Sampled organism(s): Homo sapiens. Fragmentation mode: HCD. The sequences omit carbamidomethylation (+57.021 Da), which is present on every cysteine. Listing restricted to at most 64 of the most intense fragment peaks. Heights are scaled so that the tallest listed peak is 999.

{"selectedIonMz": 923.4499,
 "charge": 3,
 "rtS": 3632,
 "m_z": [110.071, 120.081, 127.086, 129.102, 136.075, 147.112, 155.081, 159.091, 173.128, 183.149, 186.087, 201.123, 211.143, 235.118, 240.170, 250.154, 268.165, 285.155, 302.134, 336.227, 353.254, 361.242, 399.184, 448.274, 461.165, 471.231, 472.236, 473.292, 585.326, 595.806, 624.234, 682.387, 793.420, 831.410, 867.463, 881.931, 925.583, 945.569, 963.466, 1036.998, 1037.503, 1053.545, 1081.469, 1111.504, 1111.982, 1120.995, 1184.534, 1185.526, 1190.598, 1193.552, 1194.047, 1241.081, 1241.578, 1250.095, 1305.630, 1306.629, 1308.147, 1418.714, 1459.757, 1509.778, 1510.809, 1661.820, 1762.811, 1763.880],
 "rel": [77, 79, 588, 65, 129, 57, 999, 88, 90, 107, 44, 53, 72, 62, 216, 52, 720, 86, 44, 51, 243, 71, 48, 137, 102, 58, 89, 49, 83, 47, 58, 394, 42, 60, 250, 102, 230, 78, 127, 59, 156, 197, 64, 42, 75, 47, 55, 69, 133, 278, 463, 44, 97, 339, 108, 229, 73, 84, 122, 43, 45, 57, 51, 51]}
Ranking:
1. [+42.0106]-PLINSEFYTGWLDHWGQPHSTIK	confident
PTMs: acetylation on the N-terminus | Chemical formula: C130H182N32O36 | Monoisotopic mass: 2767.3395 Da | Backbone bonds with an ion: 14 of 22 | Protein match: Beta-galactosidase (GLB1, P16278) | Residues: 263-285 | Organism: Homo sapiens | Precursor neutral mass: 2767.328 Da | Order taken from the database: P1-E6, G10-W11, G16-Q17, T21-I22
Assigned peaks: [(1194.047, "y20-NH3++ isotope"), (682.387, "y6+"), (1250.095, "y21-NH3++"), (1193.552, "y20-NH3++"), (867.463, "y8+"), (1306.629, "y22-NH3++"), (1053.545, "y9+"), (448.274, "y4+"), (1190.598, "y10+"), (136.075, "imm Y"), (963.466, "y16++"), (1305.630, "y11+"), (881.931, "y15++"), (159.091, "imm W"), (1418.714, "y12+"), (585.326, "y5+"), (120.081, "imm F"), (110.071, "imm H"), (361.242, "y3+"), (129.102, "y1-H2O+"), (831.410, "y14++"), (1036.998, "y17++"), (1661.820, "y14+"), (147.112, "y1+"), (595.806, "y10++"), (793.420, "y7-NH3+")]